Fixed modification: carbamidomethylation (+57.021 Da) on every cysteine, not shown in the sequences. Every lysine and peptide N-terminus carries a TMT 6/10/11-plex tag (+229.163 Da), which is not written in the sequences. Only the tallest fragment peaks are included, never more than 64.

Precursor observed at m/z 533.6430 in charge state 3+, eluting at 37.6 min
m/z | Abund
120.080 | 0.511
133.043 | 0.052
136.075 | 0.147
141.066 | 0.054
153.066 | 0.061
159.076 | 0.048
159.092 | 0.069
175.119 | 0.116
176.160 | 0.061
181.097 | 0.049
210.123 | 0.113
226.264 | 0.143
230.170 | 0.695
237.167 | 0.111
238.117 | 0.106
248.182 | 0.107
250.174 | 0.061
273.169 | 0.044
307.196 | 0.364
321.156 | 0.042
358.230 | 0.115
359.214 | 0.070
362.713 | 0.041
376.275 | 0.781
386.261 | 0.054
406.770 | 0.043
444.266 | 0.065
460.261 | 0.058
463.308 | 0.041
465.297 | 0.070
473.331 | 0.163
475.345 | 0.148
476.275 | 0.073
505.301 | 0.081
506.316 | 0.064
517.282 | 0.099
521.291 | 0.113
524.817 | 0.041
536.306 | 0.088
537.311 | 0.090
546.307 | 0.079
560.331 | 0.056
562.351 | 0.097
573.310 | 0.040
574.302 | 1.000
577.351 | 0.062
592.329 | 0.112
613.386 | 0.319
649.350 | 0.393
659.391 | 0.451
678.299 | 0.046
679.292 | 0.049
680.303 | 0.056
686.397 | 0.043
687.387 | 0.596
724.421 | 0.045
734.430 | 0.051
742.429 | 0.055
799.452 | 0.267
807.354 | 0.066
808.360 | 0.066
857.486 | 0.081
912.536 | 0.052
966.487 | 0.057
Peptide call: ETGGILGEGT(-h2o)PK
Est. probability: 0.85
Competing matches: none of these, probability 0.15
Modified residues: dehydration on T10; Molecular formula: C65[13C]8H121N15[15N]2O22; Precursor mass error: -0.6 ppm; Share of listed intensity explained: 59%; Organism: Homo sapiens; Precursor neutral mass: 1597.907 Da
Peaks accounted for: 141.07 is int GT(-h2o), 159.08 is int TG, 181.10 is int T(-h2o)P, 230.17 is intact tag, 237.17 is y2^2, 238.12 is int GT(-h2o)P, 307.20 is y4^2, 359.21 is b1, 362.71 is y5-H2O^2, 376.28 is y1, 460.26 is b2, 473.33 is y2, 517.28 is b3, 546.31 is a4, 574.30 is b4, 613.39 is y4, 659.39 is a5, 687.39 is b5, 724.42 is y5-H2O, 742.43 is y5, 799.45 is y6, 857.49 is b7, 912.54 is y7

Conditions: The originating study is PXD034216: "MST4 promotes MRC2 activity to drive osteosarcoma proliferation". The sample originates from Homo sapiens. Sample conditions: strain: SaOS-2; material: osteosarcoma cells; tmt mix: MST4 overexpression and empty vector control, three replicates each. The protease here was trypsin. The fragmentation method was HCD, and the measurements were made on Orbitrap Fusion.